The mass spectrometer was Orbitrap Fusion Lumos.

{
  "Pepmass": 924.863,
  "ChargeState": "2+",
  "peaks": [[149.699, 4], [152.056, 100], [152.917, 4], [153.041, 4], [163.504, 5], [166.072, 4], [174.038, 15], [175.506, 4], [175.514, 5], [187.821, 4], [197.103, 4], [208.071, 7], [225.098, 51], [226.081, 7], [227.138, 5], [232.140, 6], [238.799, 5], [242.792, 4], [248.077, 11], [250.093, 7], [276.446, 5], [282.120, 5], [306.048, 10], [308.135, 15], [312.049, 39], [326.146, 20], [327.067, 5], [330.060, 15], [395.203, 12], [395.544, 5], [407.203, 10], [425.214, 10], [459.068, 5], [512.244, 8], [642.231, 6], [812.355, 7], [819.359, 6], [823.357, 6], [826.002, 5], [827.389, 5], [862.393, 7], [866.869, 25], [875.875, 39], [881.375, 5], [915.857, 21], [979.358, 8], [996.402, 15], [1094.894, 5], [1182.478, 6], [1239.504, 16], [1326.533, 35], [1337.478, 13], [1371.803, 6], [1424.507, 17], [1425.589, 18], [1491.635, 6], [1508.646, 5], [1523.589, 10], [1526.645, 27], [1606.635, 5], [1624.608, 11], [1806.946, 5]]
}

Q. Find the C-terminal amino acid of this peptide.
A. Arginine (R)

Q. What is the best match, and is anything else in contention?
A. SHTVSGWDS(+79.97)SSNEYGR
Confidence: 90%

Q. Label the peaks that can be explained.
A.
225.098 b2
875.875 precursor-H3PO4++
1326.533 y12-H3PO4
1526.645 y14-H3PO4
915.857 precursor-H2O++
326.146 b3
1425.589 y13-H3PO4
1424.507 y12
1239.504 y11-H3PO4
308.135 b3-H2O
996.402 y9-H3PO4
1337.478 y11
395.203 y3
1624.608 y14
407.203 b4-H2O
1523.589 y13
425.214 b4
512.244 b5
979.358 y8
812.355 y7
1182.478 y10-H3PO4
232.140 y2
1606.635 y14-H2O
197.103 a2